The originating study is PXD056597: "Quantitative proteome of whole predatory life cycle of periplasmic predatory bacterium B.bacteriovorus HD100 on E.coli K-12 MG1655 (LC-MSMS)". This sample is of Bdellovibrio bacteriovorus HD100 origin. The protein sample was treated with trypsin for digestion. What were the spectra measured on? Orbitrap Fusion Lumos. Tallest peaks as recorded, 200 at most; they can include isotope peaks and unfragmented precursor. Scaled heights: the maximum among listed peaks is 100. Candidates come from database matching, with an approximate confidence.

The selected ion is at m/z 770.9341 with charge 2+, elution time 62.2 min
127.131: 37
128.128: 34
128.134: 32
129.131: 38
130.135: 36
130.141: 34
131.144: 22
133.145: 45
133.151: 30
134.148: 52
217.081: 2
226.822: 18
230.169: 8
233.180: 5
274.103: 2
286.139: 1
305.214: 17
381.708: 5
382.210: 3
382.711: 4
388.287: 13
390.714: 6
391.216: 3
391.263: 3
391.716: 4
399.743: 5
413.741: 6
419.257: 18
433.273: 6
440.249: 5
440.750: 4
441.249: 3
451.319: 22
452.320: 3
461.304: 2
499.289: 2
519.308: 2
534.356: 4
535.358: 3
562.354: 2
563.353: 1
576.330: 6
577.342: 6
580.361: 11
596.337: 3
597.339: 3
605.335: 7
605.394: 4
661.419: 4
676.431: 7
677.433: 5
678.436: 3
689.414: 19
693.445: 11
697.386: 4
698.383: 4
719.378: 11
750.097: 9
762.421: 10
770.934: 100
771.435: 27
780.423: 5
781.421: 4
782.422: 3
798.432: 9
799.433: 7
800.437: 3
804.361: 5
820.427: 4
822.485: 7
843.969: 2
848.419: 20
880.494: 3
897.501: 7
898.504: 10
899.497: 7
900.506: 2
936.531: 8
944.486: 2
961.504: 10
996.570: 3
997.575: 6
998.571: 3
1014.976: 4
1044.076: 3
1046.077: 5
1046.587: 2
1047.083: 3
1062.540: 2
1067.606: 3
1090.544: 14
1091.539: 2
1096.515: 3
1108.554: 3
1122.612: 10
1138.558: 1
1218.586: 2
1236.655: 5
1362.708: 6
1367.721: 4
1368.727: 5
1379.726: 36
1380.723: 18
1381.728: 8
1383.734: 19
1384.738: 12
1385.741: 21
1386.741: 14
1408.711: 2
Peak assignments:
770.934  prec++
134.148  reporter
133.145  reporter
129.131  reporter
127.131  reporter
130.135  reporter
128.128  reporter
130.141  reporter
128.134  reporter
133.151  reporter
771.435  prec++ 13C
131.144  reporter
451.319  y1
848.419  b4
419.257  b1
305.214  cleaved tag
1090.544  b6
693.445  y3
580.361  y2
719.378  b3
961.504  b5
762.421  prec-NH3++
1122.612  y6
936.531  y5
605.335  b2
822.485  y4
577.342  a2
820.427  a4
391.263  a1
452.320  y1 13C
562.354  y2-H2O
1091.539  b6 13C
944.486  b5-NH3
563.353  y2-H2O 13C
Top hit: [+304.2071]-NWNELEK[+304.2071]
Probability: 99%
Modifications: a TMTpro tag on the N-terminus and a TMTpro tag on K7; Mass error: -0.4 ppm; Bond coverage: 6 of 6; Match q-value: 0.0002; From protein: Transcriptional regulator, MerR family (merR, Q6MPC6); Location: 256-262; Measured neutral mass: 1539.854 Da; Residues whose order the peaks leave open: none